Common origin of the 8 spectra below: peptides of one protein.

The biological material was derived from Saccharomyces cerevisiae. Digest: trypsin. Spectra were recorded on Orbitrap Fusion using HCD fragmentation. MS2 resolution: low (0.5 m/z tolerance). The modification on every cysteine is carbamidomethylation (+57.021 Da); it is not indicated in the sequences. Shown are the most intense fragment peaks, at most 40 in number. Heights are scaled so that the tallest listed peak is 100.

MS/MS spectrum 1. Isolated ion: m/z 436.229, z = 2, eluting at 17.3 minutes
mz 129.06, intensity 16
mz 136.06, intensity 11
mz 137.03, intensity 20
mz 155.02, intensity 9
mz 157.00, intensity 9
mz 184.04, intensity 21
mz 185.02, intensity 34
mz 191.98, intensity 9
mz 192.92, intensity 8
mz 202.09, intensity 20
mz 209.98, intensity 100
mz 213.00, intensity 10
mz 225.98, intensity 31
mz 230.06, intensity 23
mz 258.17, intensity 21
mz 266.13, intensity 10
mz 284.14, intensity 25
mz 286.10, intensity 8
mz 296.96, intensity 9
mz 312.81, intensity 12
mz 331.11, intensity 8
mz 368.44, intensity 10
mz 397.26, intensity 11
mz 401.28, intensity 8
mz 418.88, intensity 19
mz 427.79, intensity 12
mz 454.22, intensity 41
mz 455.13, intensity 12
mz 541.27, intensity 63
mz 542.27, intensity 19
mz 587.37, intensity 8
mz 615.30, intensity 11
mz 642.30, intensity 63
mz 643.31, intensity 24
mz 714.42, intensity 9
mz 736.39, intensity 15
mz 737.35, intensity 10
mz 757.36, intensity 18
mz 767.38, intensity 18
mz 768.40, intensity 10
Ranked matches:
- NDTSGIVR(+10.01) (very strong)
Ion assignments:
185.02  y1
284.14  y2
397.26  y3
454.22  y4
541.27  y5
642.30  y6
757.36  y7
230.06  b2
331.11  b3
266.13  y2-18
213.00  b2-17
202.09  a2
455.13  y4 M+1
542.27  y5 M+1
643.31  y6 M+1

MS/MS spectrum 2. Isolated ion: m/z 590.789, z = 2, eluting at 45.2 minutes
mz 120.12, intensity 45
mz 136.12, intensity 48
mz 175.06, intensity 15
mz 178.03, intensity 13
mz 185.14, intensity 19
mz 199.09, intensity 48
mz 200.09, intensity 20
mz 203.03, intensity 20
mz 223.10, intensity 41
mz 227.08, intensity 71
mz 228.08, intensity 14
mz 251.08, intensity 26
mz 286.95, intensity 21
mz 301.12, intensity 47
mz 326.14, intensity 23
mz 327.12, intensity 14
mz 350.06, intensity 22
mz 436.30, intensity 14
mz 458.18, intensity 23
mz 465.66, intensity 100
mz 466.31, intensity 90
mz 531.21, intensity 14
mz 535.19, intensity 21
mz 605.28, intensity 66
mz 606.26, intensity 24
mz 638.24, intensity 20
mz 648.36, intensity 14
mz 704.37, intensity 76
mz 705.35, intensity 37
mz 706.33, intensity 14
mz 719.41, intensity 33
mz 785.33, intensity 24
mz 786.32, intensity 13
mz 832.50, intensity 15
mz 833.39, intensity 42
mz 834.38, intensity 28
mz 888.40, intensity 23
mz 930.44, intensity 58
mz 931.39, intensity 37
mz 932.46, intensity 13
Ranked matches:
- YSPEVFICR(+10.01) (very strong)
Ion assignments:
185.14  y1
458.18  y3
605.28  y4
704.37  y5
833.39  y6
930.44  y7
465.66  y7^2+
251.08  b2
223.10  a2
120.12  imm. F
606.26  y4 M+1
705.35  y5 M+1
834.38  y6 M+1
931.39  y7 M+1

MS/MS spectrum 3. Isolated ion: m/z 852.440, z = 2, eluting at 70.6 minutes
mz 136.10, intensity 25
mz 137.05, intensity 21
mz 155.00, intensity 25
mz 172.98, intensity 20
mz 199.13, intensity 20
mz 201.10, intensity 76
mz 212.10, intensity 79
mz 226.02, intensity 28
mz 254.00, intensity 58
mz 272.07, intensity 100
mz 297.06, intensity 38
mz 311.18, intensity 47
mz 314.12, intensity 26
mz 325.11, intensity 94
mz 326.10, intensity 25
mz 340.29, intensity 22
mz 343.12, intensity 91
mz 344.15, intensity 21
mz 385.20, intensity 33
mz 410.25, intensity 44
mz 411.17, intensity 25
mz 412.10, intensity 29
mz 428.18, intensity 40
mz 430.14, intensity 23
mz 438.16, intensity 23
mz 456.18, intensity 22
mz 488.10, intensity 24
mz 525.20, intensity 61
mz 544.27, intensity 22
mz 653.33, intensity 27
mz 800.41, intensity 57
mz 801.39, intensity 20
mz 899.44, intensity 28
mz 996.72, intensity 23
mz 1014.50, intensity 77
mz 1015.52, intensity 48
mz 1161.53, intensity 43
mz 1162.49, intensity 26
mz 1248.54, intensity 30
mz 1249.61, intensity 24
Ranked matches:
- EAAALSFDVFQDVVGK(+8.01) (very strong)
Ion assignments:
155.00  y1
212.10  y2
311.18  y3
410.25  y4
653.33  y6
800.41  y7
899.44  y8
1014.50  y9
1161.53  y10
1248.54  y11
201.10  b2
272.07  b3
343.12  b4
456.18  b5
254.00  b3-18
325.11  b4-18
438.16  b5-18
172.98  a2
428.18  a5
525.20  y5 or b6-18
801.39  y7 M+1
1015.52  y9 M+1
1249.61  y11 M+1

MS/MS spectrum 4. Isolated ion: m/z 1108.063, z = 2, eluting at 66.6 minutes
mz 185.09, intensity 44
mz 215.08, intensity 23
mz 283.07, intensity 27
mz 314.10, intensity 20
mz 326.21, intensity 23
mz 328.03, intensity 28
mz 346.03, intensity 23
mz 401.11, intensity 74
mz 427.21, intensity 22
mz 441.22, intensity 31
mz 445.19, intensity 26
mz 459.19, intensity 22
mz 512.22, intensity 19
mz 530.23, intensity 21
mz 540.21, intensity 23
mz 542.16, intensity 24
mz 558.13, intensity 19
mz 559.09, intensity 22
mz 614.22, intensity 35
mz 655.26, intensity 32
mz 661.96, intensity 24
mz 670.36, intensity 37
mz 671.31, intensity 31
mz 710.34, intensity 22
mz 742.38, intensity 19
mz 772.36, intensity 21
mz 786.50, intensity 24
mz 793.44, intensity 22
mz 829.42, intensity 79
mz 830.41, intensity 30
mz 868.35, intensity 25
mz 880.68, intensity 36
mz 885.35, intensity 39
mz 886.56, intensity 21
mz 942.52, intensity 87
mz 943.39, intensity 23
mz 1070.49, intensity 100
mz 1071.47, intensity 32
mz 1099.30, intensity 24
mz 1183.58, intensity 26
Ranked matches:
- LTEDVNNVFLQLSQNVSER(+10.01) (very strong)
Ion assignments:
185.09  y1
314.10  y2
401.11  y3
614.22  y5
742.38  y6
829.42  y7
942.52  y8
1070.49  y9
1183.58  y10
772.36  y13^2+
215.08  b2
459.19  b4
558.13  b5
786.50  b7
885.35  b8
326.21  b3-18
441.22  b4-18
540.21  b5-18
655.26  b6-17
868.35  b8-17
530.23  a5
1099.30  precursor-18^2+
830.41  y7 M+1
943.39  y8 M+1
1071.47  y9 M+1

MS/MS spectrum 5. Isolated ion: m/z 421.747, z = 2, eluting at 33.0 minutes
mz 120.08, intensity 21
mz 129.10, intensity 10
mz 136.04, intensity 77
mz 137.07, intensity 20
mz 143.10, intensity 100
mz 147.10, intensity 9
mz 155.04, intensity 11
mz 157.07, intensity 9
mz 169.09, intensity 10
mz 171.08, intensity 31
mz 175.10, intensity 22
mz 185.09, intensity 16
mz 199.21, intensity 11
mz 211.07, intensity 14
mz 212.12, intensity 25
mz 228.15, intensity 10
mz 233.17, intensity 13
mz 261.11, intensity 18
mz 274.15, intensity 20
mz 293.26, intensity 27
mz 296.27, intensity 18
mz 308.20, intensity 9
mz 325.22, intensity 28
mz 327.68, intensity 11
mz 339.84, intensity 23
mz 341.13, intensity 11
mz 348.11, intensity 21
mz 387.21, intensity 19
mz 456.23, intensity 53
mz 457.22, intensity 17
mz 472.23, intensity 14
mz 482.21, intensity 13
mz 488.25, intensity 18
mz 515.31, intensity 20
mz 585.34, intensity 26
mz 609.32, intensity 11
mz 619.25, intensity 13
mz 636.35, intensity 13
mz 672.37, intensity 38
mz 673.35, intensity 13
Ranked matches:
- GLSPYIGK(+8.01) (very strong)
Ion assignments:
155.04  y1
212.12  y2
325.22  y3
488.25  y4
585.34  y5
293.26  y5^2+
672.37  y6
171.08  b2
308.20  y3-17
143.10  a2
136.04  imm. Y
673.35  y6 M+1

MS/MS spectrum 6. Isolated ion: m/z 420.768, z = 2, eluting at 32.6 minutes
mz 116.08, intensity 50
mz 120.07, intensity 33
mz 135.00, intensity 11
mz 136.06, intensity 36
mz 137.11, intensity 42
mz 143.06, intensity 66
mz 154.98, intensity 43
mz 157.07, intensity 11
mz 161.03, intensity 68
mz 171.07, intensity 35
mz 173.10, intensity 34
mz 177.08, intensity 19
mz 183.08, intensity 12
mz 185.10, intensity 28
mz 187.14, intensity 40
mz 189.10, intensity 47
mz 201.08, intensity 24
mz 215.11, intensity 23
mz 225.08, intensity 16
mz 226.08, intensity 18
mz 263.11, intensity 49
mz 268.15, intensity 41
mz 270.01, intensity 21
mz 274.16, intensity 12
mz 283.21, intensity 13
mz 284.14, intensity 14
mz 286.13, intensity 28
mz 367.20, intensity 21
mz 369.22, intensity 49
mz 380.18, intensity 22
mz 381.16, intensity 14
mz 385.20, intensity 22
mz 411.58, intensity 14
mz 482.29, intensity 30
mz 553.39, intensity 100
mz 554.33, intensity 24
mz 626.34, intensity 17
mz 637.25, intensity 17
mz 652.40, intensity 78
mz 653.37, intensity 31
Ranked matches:
- STVAITLK(+8.01) (very strong)
Ion assignments:
154.98  y1
268.15  y2
369.22  y3
482.29  y4
553.39  y5
652.40  y6
189.10  b2
137.11  y1-18
171.07  b2-18
270.01  b3-18
161.03  a2
411.58  precursor-18^2+
554.33  y5 M+1
653.37  y6 M+1

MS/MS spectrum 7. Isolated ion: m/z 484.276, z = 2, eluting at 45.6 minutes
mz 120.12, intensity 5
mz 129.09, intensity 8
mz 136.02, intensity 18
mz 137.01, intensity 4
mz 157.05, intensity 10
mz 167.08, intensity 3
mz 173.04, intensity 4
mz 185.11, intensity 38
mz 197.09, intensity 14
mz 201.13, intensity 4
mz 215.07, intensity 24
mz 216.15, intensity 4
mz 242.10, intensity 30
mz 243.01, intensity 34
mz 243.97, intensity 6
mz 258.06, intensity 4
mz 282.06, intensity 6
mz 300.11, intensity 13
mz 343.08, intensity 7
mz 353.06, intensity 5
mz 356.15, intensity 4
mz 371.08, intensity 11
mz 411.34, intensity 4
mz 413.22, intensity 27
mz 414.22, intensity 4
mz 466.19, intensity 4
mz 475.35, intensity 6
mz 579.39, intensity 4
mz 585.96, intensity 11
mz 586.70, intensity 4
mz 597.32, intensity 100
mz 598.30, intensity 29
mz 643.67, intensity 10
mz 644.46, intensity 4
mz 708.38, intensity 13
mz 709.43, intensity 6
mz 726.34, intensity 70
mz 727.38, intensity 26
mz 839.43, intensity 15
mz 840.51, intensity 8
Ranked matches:
- GALELALDR(+10.01) (very strong)
Ion assignments:
185.11  y1
300.11  y2
413.22  y3
243.01  y4^2+
597.32  y5
726.34  y6
839.43  y7
129.09  b2
242.10  b3
371.08  b4
167.08  y1-18
282.06  y2-18
579.39  y5-18
708.38  y6-18
353.06  b4-18
343.08  a4
475.35  precursor-18^2+
414.22  y3 M+1
598.30  y5 M+1
727.38  y6 M+1
840.51  y7 M+1

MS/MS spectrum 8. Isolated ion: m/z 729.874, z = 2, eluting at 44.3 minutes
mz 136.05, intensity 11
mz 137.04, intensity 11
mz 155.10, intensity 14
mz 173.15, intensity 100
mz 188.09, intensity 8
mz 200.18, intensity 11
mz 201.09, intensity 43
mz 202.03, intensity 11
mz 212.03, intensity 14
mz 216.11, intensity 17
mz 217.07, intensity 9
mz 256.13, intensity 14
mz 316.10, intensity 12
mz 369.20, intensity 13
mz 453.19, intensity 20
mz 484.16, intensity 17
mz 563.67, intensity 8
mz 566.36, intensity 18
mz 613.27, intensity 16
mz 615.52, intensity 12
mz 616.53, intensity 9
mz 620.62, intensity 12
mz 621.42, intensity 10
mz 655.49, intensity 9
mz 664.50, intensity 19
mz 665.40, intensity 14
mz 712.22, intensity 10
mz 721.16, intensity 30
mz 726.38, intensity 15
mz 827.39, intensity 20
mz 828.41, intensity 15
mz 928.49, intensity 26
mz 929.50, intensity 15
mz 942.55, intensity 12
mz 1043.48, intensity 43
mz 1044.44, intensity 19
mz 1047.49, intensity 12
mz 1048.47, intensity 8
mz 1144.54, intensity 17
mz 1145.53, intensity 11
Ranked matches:
- ISNTDTTLEDLTK(+8.01) (very strong)
Ion assignments:
155.10  y1
256.13  y2
369.20  y3
484.16  y4
613.27  y5
726.38  y6
827.39  y7
928.49  y8
1043.48  y9
1144.54  y10
201.09  b2
173.15  a2
721.16  precursor-18^2+
929.50  y8 M+1
1044.44  y9 M+1
1145.53  y10 M+1

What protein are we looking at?
eIF-2-alpha kinase activator GCN1 (GCN1, P33892).